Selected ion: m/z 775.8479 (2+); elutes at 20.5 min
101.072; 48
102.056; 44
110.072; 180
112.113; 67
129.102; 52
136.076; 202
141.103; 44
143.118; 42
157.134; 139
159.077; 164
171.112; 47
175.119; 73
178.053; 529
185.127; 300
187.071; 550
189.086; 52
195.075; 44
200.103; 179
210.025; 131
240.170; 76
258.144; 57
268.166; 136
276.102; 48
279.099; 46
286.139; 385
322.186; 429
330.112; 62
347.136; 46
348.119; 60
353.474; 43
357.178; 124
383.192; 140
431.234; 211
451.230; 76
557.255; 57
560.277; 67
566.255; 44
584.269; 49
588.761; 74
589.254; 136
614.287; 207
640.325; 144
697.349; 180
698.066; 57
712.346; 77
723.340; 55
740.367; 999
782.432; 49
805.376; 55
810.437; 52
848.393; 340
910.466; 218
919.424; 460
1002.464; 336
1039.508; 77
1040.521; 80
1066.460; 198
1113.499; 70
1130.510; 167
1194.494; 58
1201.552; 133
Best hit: GEVAQM[Oxidation]AAYYEHR[Label:13C(6)15N(4)] (prob. 99%)
Monoisotopic mass: 1549.6859 Da
Order taken from the database: G1-E2, A8-Y9
Peak annotations: Imm-Q = 101.072, Imm-E = 102.056, Imm-H = 110.072, Imm-Y = 136.076, int(VA-CO) = 143.118, a2 = 159.077, int(VA) = 171.112, y1 = 185.127, b2 = 187.071, int(AQ) = 200.103, a3 = 258.144, int(QM[Oxidation]) = 276.102, b3 = 286.139, y2 = 322.186, int(AQM[Oxidation]) = 347.136, b4 = 357.178, y3 = 451.230, y9-H2O++ = 588.761, y9-NH3++ = 589.254, y4 = 614.287, y6 = 848.393, y7 = 919.424, y8-CH4SO = 1002.464, y8 = 1066.460

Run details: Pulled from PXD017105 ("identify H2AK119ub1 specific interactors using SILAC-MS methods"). The analysed material came from Homo sapiens. The proteins had been digested by trypsin. Acquired on Q Exactive with HCD.